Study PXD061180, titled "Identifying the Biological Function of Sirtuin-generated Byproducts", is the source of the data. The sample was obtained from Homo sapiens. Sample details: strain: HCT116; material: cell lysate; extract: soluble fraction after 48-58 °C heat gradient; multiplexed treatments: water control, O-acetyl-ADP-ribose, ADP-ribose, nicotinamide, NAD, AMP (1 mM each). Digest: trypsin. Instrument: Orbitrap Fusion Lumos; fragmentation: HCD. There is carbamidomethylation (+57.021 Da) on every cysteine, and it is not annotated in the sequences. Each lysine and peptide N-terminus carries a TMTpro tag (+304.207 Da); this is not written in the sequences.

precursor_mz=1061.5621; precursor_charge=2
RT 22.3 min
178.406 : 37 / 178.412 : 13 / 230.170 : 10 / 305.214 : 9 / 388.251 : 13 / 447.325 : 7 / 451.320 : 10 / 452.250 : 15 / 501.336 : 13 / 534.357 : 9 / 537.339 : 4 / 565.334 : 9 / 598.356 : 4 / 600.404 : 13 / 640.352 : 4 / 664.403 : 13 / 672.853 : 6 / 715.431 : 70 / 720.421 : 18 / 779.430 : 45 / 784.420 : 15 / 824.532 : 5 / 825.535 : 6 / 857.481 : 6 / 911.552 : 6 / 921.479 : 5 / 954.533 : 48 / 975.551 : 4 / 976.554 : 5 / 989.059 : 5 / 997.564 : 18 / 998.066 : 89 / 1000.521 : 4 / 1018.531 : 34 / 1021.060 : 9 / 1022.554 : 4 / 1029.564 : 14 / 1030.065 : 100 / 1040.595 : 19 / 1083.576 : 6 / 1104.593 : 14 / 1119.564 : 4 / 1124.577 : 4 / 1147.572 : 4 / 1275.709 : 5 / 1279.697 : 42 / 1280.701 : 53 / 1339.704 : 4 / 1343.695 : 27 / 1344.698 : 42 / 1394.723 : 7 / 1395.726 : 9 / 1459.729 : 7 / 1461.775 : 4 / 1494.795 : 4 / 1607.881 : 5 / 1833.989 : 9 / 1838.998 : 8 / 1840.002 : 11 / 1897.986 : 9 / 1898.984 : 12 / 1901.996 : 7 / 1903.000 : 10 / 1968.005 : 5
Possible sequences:
* M(+15.99)IVDPVEPHGEM(+15.99)K	99%
Modifications: oxidation on M1 and oxidation on M12
Chemical formula: C80[13C]14H154N18[15N]4O28S2
Monoisotopic mass: 2121.1095 Da
Share of listed intensity explained: 58%
Cleavages seen: 11 of 12
Source protein: Transcription intermediary factor 1-beta (TRIM28, Q13263)
Location: 378-390
Protein's organism: Homo sapiens
Observed mass: 2121.110 Da
Order not shown by the fragments: P5-V6
Identified fragments: 305.214 (cleaved tag), 451.320 (y1), 452.250 (b1), 501.336 (b2-CH4SO), 534.357 (y2-CH4SO), 537.339 (a2), 565.334 (b2), 598.356 (y2), 600.404 (b3-CH4SO), 664.403 (b3), 715.431 (b4-CH4SO), 720.421 (y4-CH4SO), 779.430 (b4), 784.420 (y4), 857.481 (y5-CH4SO), 911.552 (b6-CH4SO), 921.479 (y5), 954.533 (y6-CH4SO), 975.551 (b6), 976.554 (b6 isotope), 1000.521 (y6-H2O), 1018.531 (y6), 1029.564 (parent-CH4SO 2+), 1040.595 (b7-CH4SO), 1083.576 (y7-CH4SO), 1104.593 (b7), 1147.572 (y7), 1279.697 (y9-CH4SO), 1280.701 (y9-CH4SO isotope), 1343.695 (y9), 1344.698 (y9 isotope), 1394.723 (y10-CH4SO), 1395.726 (b10)